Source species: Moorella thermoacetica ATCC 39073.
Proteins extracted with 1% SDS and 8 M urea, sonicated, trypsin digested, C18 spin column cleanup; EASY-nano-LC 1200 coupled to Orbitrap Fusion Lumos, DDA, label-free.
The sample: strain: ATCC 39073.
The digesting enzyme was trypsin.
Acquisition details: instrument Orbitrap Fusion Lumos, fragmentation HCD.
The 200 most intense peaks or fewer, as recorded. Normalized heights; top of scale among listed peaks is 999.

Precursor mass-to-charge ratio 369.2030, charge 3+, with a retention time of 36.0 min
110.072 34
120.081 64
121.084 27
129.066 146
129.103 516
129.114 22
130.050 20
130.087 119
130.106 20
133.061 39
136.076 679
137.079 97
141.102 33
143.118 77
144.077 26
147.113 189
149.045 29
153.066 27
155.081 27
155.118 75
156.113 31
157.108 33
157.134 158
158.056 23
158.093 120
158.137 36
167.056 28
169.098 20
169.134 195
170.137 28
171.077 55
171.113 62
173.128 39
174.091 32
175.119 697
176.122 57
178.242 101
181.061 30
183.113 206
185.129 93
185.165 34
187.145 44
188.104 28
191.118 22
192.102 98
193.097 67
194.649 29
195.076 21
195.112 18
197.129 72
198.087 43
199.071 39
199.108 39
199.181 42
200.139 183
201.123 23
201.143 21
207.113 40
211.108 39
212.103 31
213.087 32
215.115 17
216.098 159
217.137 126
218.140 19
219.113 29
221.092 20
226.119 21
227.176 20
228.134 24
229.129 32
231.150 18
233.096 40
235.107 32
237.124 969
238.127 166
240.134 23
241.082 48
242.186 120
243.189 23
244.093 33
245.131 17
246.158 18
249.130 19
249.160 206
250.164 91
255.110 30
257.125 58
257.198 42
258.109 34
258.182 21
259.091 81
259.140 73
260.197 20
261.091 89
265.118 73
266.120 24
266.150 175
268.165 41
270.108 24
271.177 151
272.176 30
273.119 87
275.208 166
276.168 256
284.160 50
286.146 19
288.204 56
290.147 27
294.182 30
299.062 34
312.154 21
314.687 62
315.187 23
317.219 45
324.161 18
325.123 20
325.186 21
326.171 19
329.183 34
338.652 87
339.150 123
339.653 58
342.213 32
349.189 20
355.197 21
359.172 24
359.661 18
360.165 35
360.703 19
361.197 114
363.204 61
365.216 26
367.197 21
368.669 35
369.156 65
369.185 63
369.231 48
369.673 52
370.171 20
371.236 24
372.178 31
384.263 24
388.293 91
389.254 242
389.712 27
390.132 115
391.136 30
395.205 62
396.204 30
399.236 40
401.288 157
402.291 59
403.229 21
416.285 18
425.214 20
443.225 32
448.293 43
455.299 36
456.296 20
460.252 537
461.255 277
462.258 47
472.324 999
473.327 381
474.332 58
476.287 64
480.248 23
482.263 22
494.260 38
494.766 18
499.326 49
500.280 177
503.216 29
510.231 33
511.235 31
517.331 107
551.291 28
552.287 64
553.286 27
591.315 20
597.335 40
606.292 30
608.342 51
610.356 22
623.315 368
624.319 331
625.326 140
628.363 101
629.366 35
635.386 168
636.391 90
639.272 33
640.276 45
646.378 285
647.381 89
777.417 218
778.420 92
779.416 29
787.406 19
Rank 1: TNLMEELKK, 0.90
Modified residues: none
Chemical formula: C47H84N12O16S
Share of listed intensity explained: 16%
Bond coverage: 7 of 8
Measured neutral mass: 1104.587 Da
Assignments: y1-H2O at 129.103 | y5 at 646.378 | y6 at 777.417 | y1 at 147.113 | y2 at 275.208 | b2 at 216.098 | y1-NH3 at 130.087 | y4 at 517.331 | y5-H2O at 628.363 | y6 M+1 at 778.420 | y3 at 388.293 | y5 M+1 at 647.381 | y5-H2O(2+) at 314.687 | y4-H2O at 499.326 | b2-H2O at 198.087 | y2-H2O at 257.198 | b2-NH3 at 199.071 | y8-NH3(2+) at 494.260 | y5-H2O M+1 at 629.366 | b3 at 329.183 | y3(2+) at 194.649 | a2 at 188.104 | b8(2+) at 480.248 | y5-H2O(2+) M+1 at 315.187 | b3-NH3 at 312.154 | y2-NH3 at 258.182